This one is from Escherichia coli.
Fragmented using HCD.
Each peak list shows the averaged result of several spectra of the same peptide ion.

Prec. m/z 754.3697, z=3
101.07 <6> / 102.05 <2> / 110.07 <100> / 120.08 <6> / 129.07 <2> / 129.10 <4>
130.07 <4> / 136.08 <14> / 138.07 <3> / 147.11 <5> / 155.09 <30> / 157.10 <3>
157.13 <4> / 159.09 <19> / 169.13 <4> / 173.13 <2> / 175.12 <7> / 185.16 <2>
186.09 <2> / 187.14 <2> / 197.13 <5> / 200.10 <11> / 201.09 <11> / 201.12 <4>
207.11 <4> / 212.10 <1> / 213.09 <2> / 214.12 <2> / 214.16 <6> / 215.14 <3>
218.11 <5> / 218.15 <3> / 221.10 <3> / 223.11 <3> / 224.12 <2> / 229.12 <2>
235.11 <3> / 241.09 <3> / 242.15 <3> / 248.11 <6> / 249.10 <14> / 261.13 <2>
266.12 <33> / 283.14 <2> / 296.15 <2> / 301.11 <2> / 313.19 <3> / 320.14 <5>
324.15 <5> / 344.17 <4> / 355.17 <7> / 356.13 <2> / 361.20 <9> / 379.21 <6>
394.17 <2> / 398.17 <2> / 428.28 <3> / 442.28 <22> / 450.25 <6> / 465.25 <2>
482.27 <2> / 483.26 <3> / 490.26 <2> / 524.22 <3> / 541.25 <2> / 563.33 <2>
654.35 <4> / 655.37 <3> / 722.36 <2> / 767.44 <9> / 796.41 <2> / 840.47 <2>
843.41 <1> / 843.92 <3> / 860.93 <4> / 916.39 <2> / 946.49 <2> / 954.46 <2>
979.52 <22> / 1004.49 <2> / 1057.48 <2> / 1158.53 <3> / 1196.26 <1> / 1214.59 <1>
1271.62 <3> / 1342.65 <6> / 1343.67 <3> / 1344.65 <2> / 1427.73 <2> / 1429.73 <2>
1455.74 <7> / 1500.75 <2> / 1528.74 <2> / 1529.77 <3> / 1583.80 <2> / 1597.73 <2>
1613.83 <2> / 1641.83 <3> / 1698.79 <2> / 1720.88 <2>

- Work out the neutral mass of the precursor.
  2260.087 Da, the result of (m/z minus 1.00728) times 3.

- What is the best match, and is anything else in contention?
  HQLALTGDEDRLELEWHQA
Confidence in the match: 99%

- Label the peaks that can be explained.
  101.07 imm Q; 102.05 imm E; 110.07 imm H; 159.09 imm W; 187.14 internal-LT-CO; 197.13 internal-LT-H2O; 200.10 y2-H2O; 201.09 y2-NH3; 214.16 internal-QL-CO; 215.14 internal-LT; 218.11 y2; 242.15 internal-QL; 248.11 b2-H2O; 249.10 b2-NH3; 266.12 b2; 296.15 internal-WH-CO; 313.19 internal-QLA; 324.15 internal-WH; 355.17 y3; 361.20 b7 2+; 379.21 b3; 450.25 b4; 524.22 y4-NH3; 541.25 y4; 563.33 b5; 796.41 b14 2+; 860.93 b15 2+; 1597.73 y13; 1698.79 y14; 1720.88 b15